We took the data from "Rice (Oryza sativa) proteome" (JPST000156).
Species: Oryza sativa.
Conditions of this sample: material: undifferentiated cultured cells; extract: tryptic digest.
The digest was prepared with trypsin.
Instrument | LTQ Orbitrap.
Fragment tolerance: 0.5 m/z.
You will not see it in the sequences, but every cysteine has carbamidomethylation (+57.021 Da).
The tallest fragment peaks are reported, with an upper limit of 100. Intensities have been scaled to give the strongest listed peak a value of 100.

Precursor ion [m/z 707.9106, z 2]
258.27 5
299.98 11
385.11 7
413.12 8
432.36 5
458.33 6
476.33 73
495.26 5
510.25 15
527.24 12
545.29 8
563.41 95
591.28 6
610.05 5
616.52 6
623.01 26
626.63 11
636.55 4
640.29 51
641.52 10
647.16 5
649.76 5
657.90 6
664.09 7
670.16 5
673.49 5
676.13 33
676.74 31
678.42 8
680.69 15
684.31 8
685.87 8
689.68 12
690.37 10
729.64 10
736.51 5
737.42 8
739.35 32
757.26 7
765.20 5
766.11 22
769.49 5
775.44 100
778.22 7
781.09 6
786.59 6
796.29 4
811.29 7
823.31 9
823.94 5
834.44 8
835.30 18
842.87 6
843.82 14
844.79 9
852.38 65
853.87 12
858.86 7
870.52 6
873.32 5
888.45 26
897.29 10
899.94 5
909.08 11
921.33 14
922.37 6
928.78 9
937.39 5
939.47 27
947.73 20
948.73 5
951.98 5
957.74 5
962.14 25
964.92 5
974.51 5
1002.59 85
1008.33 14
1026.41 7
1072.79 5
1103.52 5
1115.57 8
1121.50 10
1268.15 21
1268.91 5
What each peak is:
299.98 b3+
385.11 a4+
413.12 b4+
458.33 y4-H2O+
476.33 y4+
510.25 b5-NH3+
527.24 b5+
545.29 y5-H2O+
563.41 y5+
640.29 b6+
676.13 y6+
739.35 b7+
775.44 y7+
834.44 b8-H2O+
835.30 b8-NH3+
852.38 b8+
870.52 y8-H2O+
888.45 y8+
939.47 b9+
1002.59 y9+
1026.41 b10+
1115.57 y10+
1121.50 b11-H2O+
Rank 1: ADLINIVLSSLEK
Chance of being right: 99%
Close rivals: none in contention
Modified residues: none; Chemical formula: C63H111N15O21; Precursor mass error: -0.9 ppm; Share of listed intensity explained: 57%; Bond coverage: 8 of 12; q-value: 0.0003; Organism: Oryza sativa; Measured neutral mass: 1413.807 Da; Order taken from the database: A1-L3, L11-K13